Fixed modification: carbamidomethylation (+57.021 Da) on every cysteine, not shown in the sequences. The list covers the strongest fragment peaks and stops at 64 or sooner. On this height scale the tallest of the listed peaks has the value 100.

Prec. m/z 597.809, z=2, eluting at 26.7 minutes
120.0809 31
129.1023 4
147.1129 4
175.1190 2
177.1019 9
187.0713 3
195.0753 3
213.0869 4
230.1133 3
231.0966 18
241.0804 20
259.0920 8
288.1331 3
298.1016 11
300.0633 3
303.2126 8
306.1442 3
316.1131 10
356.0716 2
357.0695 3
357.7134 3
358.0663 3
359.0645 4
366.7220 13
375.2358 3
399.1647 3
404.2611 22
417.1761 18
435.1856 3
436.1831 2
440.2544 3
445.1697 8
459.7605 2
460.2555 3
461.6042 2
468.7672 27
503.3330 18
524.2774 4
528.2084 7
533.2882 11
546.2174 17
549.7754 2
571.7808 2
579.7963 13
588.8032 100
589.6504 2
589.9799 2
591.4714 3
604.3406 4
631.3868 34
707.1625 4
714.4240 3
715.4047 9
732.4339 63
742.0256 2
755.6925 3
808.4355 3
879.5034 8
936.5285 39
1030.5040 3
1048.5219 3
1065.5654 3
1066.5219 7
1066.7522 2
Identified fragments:
147.1129  y1 +K
303.2126  y2 +R
404.2611  y3 +T
503.3330  y4 +V
631.3868  y5 +Q
732.4339  y6 +T
366.7220  y6++
879.5034  y7 +F
440.2544  y7++
936.5285  y8 +G
468.7672  y8++
1065.5654  y9 +E
533.2882  y9++
259.0920  b2 +EE
316.1131  b3 +G
129.1023  y1-H2O
714.4240  y6-H2O
715.4047  y6-NH3
357.7134  y6-H2O++
459.7605  y8-H2O++
460.2555  y8-NH3++
524.2774  y9-H2O++
241.0804  b2-H2O
298.1016  b3-H2O
445.1697  b4-H2O
546.2174  b5-H2O
1030.5040  b9-H2O
231.0966  a2
588.8032  precursor-H2O++
187.0713  EG internal
230.1133  TQ internal
288.1331  GFT-H2O internal
306.1442  GFT internal
435.1856  EGFT internal
120.0809  Imm-F
Best candidate: EEGFTQVTRK
Confidence: very strong
Also possible: -
Mods: none
Share of listed intensity explained: 81%
Organism: Homo sapiens
Residues the ladder does not order: none

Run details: Organism of origin: Homo sapiens. Tandem mass spectra were obtained by HCD.